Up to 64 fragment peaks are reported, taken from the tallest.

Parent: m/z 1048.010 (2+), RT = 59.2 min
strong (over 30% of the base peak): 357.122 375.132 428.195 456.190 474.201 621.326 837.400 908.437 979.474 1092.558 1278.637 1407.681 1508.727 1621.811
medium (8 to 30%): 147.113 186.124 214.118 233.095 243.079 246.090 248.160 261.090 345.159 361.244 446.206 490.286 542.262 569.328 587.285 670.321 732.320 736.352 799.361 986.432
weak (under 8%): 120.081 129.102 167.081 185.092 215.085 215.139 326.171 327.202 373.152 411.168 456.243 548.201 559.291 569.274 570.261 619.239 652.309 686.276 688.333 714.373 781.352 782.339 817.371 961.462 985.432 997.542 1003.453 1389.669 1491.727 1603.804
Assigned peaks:
y1 +K: 147.11
y2 +T: 248.16
y3 +L: 361.24
y4 +E: 490.29
y5 +M: 621.33
y6 +D: 736.35
y7 +T: 837.40
y8 +A: 908.44
y9 +A: 979.47
y10 +L: 1092.56
y11 +W: 1278.64
y12 +E: 1407.68
y13 +T: 1508.73
y14 +L: 1621.81
b2 +EM: 261.09
b3 +N: 375.13
b4 +V: 474.20
b5 +L: 587.29
b6 +T: 688.33
b7 +E: 817.37
b8 +W: 1003.45
y1-H2O: 129.10
y9-H2O: 961.46
y12-H2O: 1389.67
y14-H2O: 1603.80
b2-H2O: 243.08
b3-H2O: 357.12
b4-H2O: 456.19
b5-H2O: 569.27
b5-NH3: 570.26
b6-H2O: 670.32
b7-H2O: 799.36
b8-NH3: 986.43
a2: 233.10
a4: 446.21
a5: 559.29
internal NV-CO: 186.12
internal NV: 214.12
internal LT: 215.14
internal MN: 246.09
internal NVL: 327.20
internal MNV: 345.16
Sequences that fit: {"EMNVLTEWLAATDMELTK": "confident"}
From protein: Dystrophin (DMD, P11532)
Location: 1579-1596
Organism: Homo sapiens
Stretches of unproven order: E1-M2

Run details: Species: Homo sapiens. Digestion protease: trypsin. The measurements used Q Exactive as the mass spectrometer and HCD for fragmentation.